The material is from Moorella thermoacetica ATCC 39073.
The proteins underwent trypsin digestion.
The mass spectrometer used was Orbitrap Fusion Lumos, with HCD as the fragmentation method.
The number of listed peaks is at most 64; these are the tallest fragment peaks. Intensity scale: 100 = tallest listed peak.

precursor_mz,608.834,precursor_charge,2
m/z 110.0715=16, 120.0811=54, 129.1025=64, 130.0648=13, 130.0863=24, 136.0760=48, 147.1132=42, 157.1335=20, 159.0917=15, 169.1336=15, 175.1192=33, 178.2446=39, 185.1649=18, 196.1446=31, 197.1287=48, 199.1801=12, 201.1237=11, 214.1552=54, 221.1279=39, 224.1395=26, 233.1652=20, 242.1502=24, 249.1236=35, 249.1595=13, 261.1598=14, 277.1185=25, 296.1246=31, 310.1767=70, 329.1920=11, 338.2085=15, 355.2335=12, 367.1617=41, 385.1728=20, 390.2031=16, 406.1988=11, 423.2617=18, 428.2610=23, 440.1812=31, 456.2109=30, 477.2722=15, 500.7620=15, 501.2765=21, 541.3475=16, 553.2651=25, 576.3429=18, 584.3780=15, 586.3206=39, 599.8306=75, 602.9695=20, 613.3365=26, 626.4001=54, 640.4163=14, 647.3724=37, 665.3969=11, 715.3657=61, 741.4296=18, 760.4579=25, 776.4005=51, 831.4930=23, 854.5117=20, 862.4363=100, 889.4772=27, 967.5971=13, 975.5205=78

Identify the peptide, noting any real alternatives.
#1 QLLFEYIYK | near certain

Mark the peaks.
m/z 120.0811: imm(F)
m/z 129.1025: y1-H2O
m/z 130.0863: y1-NH3
m/z 136.0760: imm(Y)
m/z 147.1132: y1
m/z 214.1552: a2
m/z 224.1395: b2-H2O
m/z 233.1652: int(LF-CO)
m/z 242.1502: b2
m/z 249.1236: int(FE-CO)
m/z 261.1598: int(LF)
m/z 277.1185: int(FE)
m/z 310.1767: y2
m/z 338.2085: b3-NH3
m/z 355.2335: b3
m/z 390.2031: int(LFE)
m/z 406.1988: int(EYI)
m/z 423.2617: y3
m/z 440.1812: int(FEY)
m/z 553.2651: int(LFEY)
m/z 586.3206: y4
m/z 599.8306: p-H2O²⁺
m/z 613.3365: b5-H2O
m/z 715.3657: y5
m/z 776.4005: b6-H2O
m/z 862.4363: y6
m/z 889.4772: b7-H2O
m/z 975.5205: y7